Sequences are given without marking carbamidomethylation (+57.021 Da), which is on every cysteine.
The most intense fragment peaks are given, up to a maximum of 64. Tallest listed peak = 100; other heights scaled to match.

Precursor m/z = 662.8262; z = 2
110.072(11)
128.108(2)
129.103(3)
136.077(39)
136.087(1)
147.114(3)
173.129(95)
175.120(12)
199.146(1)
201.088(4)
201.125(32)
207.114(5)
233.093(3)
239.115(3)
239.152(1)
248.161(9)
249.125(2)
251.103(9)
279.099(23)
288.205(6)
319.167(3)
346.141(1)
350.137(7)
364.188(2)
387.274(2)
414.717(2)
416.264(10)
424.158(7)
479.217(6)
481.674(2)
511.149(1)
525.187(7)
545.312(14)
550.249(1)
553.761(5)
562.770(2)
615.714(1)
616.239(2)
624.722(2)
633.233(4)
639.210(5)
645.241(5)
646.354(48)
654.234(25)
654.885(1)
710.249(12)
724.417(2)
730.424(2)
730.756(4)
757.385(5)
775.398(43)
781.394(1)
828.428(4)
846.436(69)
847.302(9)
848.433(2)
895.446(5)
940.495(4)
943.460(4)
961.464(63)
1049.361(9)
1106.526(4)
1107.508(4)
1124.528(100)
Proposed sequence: SIYDAETEQLR, secure, 99%
PTMs: none
Elemental formula: C56H89N15O22
Theoretical neutral mass: 1323.6307 Da
Error: +5.4 ppm
Bonds covered: 9 of 10
Taxon: Homo sapiens
Precursor neutral mass: 1323.638 Da
Residues the ladder does not order: S1-I2
What each peak is: 1124.528 y9; 173.129 a2; 846.436 y7; 961.464 y8; 646.354 y5; 775.398 y6; 136.077 Y immonium; 201.125 b2; 279.099 YD internal; 545.312 y4; 175.120 y1; 416.264 y3; 251.103 YD-CO internal; 350.137 YDA internal; 479.217 b4; 288.205 y2; 757.385 y6-H2O; 553.761 y9-H2O^2; 828.428 y7-H2O; 1107.508 y9-NH3; 1106.526 y9-H2O; 943.460 y8-H2O; 201.088 AE internal; 562.770 y9^2; 414.717 y7-H2O^2; 364.188 b3; 550.249 b5

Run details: Species: Homo sapiens. Frag. method: HCD.